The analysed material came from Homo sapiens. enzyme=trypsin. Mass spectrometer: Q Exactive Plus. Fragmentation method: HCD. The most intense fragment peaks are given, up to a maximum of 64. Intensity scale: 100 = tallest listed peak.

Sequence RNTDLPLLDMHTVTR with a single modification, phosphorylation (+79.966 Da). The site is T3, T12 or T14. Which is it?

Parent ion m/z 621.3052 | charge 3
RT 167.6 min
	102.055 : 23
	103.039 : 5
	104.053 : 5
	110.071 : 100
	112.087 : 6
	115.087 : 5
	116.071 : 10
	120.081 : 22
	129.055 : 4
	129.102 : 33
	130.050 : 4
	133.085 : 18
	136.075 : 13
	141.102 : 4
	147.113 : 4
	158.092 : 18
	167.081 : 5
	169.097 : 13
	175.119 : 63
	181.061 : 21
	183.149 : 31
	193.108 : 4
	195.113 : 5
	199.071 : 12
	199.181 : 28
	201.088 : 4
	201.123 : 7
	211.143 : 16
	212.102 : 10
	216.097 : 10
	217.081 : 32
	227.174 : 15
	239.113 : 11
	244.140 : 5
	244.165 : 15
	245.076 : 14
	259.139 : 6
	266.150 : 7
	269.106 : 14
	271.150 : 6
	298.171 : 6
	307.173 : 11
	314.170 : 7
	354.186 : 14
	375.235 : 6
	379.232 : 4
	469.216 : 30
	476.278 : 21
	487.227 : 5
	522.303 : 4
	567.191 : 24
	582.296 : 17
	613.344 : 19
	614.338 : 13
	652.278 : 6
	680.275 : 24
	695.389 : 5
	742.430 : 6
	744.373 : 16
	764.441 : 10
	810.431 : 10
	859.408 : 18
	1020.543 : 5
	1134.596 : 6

Evidence: y4 at 476.278, b4 at 567.191 and b5 at 680.275. Fits T3. Does not fit T12. The assignment to T3 agrees with y4 at 476.278, b4 at 567.191 and b5 at 680.275, while the assignment to T14 does not. Modification site T3, peptide RNT[+79.9663]DLPLLDMHTVTR.

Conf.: almost certain
Ion assignments: 175.119: y1 | 375.235: y3 | 476.278: y4 | 613.344: y5 | 307.173: y5²⁺ | 744.373: y6 | 859.408: y7 | 271.150: b2 | 567.191: b4 | 680.275: b5 | 158.092: y1-NH3 | 259.139: y2-NH3 | 298.171: y5-H2O²⁺ | 354.186: b3-H3PO4 | 469.216: b4-H3PO4 | 582.296: b5-H3PO4 | 1020.543: b9-H3PO4 | 652.278: a5 | 183.149: LP-CO internal | 199.181: LL-CO internal | 201.123: TV internal | 211.143: LP internal | 227.174: LL internal | 239.113: HT internal | 269.106: MH internal | 104.053: imm. M | 110.071: imm. H | 112.087: imm. R-NH3